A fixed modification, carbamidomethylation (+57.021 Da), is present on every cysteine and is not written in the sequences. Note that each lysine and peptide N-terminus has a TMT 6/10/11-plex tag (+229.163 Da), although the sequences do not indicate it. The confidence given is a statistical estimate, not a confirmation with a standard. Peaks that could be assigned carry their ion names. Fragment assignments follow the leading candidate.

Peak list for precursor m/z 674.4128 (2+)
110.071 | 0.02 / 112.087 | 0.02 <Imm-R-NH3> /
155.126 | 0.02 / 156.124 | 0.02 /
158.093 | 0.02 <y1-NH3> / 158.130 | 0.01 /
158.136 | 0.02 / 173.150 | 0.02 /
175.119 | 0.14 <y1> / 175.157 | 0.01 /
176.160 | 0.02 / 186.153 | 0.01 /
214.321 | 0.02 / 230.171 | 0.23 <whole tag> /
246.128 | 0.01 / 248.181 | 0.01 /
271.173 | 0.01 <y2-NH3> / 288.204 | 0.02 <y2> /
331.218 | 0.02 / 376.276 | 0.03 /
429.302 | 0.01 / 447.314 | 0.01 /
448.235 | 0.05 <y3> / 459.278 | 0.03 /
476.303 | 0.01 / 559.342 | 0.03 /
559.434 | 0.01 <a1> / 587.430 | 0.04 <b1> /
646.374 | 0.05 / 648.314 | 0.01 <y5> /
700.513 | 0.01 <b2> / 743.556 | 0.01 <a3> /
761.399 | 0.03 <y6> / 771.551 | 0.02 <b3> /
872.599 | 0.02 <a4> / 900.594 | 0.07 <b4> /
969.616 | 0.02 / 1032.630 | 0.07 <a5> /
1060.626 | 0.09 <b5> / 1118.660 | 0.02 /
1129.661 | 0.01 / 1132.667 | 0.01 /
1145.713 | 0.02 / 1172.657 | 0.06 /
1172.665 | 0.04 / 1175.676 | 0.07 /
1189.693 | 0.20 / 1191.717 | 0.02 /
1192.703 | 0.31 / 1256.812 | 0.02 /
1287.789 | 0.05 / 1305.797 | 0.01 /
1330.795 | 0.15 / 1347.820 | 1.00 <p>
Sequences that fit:
#1 KLAECIR [99%]
Mods: only the fixed ones
Precursor mass error: +0.0 ppm
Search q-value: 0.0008
Protein: Sorting and assembly machinery component 50 homolog (SAMM50, Q9Y512)
Protein's organism: Homo sapiens
Measured neutral mass: 1346.811 Da

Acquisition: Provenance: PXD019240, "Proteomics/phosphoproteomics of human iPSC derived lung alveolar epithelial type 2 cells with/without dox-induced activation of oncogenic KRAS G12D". The sample comes from Homo sapiens. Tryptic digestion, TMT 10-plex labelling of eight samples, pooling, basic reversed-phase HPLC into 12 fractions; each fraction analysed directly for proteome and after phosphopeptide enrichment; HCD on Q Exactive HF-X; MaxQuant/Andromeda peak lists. Experimental condition: strain: iPSC line with NKX2-1 GFP and SFTPC tdTomato reporters; material: iPSC-derived alveolar epithelial type 2 cells; genotype: doxycycline-inducible KRAS G12D in AAVS1; extract: whole proteome; tmt mix: doxycycline vs vehicle. The sample was digested using trypsin. Instrument for these spectra: Q Exactive HF-X. Fragment peaks have been charge-reduced to 1+ wherever their charge could be determined.